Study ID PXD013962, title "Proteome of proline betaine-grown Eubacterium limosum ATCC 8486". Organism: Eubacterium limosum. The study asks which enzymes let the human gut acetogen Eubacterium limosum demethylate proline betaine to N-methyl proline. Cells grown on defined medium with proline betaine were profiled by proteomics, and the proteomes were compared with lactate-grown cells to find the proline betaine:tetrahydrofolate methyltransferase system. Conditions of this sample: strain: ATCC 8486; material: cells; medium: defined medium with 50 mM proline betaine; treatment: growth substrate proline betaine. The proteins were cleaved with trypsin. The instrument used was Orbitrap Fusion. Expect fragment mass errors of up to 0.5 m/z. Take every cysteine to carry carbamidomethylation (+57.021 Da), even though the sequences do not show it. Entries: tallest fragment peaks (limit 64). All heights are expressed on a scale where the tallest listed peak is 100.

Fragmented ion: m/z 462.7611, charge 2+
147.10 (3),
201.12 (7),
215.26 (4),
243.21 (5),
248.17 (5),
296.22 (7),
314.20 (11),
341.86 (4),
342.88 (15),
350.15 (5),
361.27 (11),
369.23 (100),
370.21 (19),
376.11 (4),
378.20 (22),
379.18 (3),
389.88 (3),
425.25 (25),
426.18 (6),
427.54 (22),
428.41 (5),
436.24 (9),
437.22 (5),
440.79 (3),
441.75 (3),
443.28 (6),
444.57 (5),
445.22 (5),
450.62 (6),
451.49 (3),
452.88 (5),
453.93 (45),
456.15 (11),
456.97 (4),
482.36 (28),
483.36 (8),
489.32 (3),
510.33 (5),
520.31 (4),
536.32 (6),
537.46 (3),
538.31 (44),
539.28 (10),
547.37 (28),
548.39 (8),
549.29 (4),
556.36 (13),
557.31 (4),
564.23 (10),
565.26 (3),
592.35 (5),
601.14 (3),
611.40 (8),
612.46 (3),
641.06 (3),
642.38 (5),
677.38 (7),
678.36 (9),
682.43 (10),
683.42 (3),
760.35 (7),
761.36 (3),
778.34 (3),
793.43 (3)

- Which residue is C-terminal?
  That is arginine (R).

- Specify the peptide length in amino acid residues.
  A total of 8 residues.

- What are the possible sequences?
  - ELAELPPR [99%]

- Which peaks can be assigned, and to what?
  215.26	a2
243.21	b2
296.22	b3-H2O
314.20	b3
369.23	y3
370.21	y3 isotope
425.25	b4-H2O
426.18	b4-H2O isotope
443.28	b4
453.93	precursor-H2O(2+)
482.36	y4
483.36	y4 isotope
538.31	b5-H2O
539.28	b5-H2O isotope
556.36	b5
557.31	b5 isotope
611.40	y5
612.46	y5 isotope
682.43	y6
683.42	y6 isotope